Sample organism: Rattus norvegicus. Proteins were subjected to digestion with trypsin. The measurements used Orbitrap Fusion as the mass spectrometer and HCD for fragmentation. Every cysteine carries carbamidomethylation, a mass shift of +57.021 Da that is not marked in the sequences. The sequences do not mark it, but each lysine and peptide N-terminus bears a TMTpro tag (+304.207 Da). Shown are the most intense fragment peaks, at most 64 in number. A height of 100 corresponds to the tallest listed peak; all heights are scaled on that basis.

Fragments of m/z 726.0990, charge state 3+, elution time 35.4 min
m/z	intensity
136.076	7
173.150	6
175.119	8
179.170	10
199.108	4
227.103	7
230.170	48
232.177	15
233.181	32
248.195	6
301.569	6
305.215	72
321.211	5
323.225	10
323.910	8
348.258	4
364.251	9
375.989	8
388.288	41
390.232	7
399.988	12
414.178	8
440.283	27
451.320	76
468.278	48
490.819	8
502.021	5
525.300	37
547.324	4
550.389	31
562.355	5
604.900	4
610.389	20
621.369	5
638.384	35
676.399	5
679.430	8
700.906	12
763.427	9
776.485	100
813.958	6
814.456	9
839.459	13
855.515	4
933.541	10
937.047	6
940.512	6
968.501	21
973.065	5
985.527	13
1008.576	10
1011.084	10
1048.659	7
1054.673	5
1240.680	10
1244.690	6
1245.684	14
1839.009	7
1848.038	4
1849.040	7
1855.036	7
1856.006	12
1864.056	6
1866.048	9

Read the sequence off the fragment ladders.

A neutral mass of 2175.275 Da follows from the precursor at m/z 726.0990 with charge 3+.

y series, C-terminal residue first, counted from water plus a proton (19.018):
y1 451.320: +432.302 = K(+304.21)
y2 550.389: +99.069 = V
y3 679.430: +129.041 = E
y4 776.485: +97.055 = P
Subtracting the last y ion from MH+: 1399.80 = unidentified residues

b ions read from the N-terminal end; the starting point is a proton (1.007):
b1 468.278: +467.271 = Y with the terminal +304.21
b2 525.300: +57.022 = G
b3 638.384: +113.084 = L/I
b5 839.459: +201.075 = a gap (could be N + S, in either order)
b6 968.501: +129.042 = E

Given the precursor mass, the b ion at 968.501 and the y ion at 776.485 break bonds that are 432.30 apart: K(+304.21)

Putting the steps together: YGL[gap 201.075]EKPEVK. This is not a full sequence. L = Leu or Ile.

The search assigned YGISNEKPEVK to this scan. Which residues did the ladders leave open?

Gap 201.075 -> SN (201.075)
Total: 2175.272 Da calculated, 2175.275 Da from the precursor.

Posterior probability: 0.99
Fragment matches: 136.08 imm. Y, 199.11 internal PE-28, 227.10 internal PE, 305.22 whole tag, 440.28 a1, 451.32 y1, 468.28 b1, 525.30 b2, 550.39 y2, 562.36 internal EK, 604.90 y5(2+), 610.39 a3, 638.38 b3, 676.40 internal NEK, 679.43 y3, 700.91 b7(2+), 763.43 internal SNEK, 776.49 y4, 813.96 b9(2+), 814.46 b9(2+) 13C, 839.46 b5, 940.51 a6, 968.50 b6